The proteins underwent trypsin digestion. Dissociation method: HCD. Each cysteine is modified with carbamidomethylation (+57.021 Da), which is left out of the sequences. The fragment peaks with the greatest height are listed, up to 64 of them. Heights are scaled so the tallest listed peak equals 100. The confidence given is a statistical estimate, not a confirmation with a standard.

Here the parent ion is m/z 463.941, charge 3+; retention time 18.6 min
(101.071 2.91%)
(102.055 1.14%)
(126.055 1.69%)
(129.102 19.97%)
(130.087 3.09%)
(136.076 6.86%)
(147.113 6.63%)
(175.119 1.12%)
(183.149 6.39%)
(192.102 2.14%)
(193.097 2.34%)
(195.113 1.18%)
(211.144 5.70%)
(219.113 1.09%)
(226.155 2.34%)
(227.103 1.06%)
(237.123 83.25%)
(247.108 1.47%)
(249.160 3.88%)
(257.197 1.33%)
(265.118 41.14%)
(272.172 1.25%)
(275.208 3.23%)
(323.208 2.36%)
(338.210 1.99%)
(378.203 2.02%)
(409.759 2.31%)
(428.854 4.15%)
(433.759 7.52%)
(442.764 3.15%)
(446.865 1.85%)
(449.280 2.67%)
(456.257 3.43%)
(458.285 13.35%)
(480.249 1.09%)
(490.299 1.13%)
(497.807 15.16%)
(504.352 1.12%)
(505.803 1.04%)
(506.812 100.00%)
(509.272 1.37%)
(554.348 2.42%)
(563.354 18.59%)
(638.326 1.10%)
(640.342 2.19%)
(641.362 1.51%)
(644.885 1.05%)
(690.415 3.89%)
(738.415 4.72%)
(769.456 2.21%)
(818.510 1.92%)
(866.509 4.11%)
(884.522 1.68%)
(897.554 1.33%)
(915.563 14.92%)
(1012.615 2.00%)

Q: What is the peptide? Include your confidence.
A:
  TYIPPKGETKKK - near certain, 99%

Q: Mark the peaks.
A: 102.055 = immonium E, 129.102 = y1-H2O, 130.087 = y1-NH3, 136.076 = immonium Y, 147.113 = y1, 183.149 = internal IP-CO, 195.113 = internal PP, 211.144 = internal IP, 226.155 = internal PK, 237.123 = a2, 247.108 = b2-H2O, 257.197 = y2-H2O, 265.118 = b2, 275.208 = y2, 323.208 = internal PPK, 338.210 = y9^3, 378.203 = b3, 409.759 = y7^2, 449.280 = y8-H2O^2, 458.285 = y8^2, 497.807 = y9-H2O^2, 504.352 = y4, 506.812 = y9^2, 509.272 = internal PPKGE, 554.348 = y10-H2O^2, 563.354 = y10^2, 641.362 = internal PKGETK, 644.885 = y11^2, 690.415 = y6, 818.510 = y7, 897.554 = y8-H2O, 915.563 = y8, 1012.615 = y9